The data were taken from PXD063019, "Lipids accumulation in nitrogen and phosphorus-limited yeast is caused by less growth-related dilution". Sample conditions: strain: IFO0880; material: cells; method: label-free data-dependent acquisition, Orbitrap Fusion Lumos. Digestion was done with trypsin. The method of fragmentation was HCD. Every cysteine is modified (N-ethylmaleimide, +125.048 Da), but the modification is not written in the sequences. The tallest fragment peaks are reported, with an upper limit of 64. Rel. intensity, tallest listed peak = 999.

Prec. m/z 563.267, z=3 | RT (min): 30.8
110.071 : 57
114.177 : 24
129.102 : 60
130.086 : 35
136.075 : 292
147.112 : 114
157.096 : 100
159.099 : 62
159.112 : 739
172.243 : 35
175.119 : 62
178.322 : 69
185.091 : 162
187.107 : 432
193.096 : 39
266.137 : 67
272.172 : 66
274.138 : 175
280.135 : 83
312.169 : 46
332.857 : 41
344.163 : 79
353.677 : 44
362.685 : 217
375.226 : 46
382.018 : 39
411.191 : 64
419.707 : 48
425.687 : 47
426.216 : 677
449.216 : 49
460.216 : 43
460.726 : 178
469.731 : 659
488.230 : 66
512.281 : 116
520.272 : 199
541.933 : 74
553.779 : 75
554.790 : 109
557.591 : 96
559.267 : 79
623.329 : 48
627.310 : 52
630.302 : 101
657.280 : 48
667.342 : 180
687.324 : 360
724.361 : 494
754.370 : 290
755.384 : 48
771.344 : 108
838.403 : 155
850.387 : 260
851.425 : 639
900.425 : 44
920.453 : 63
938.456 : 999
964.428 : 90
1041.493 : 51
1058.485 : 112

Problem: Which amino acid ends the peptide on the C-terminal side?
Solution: That is lysine (K).

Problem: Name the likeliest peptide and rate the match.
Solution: SRPM(+15.99)AAGYNPDHVEK, 95%

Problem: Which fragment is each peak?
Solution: 110.07 -> imm(H); 129.10 -> y1-H2O; 130.09 -> y1-NH3; 136.08 -> imm(Y); 147.11 -> y1; 280.14 -> b5++; 344.16 -> b7++; 353.68 -> y6-H2O++; 362.69 -> y6++; 375.23 -> y3; 411.19 -> y7-NH3++; 419.71 -> y7++; 449.22 -> int(PDHV); 488.23 -> b4; 512.28 -> y4; 541.93 -> precursor-CH4SO+++; 557.59 -> precursor-NH3+++; 559.27 -> b5; 623.33 -> b7-CH4SO; 627.31 -> y5; 630.30 -> b6; 657.28 -> b12++; 687.32 -> b7; 724.36 -> y6; 771.34 -> b14++; 838.40 -> y7; 850.39 -> b8; 900.43 -> b9-CH4SO; 964.43 -> b9; 1058.49 -> y9

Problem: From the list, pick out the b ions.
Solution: b4, b5, b6, b7, b8, b9, b12 and b14.

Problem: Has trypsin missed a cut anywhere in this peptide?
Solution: None were missed.

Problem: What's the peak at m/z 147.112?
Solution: m/z 147.112 represents y1, namely the last residue (K), charge 1+.

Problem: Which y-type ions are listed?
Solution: y1, y3, y4, y5, y6, y7 and y9.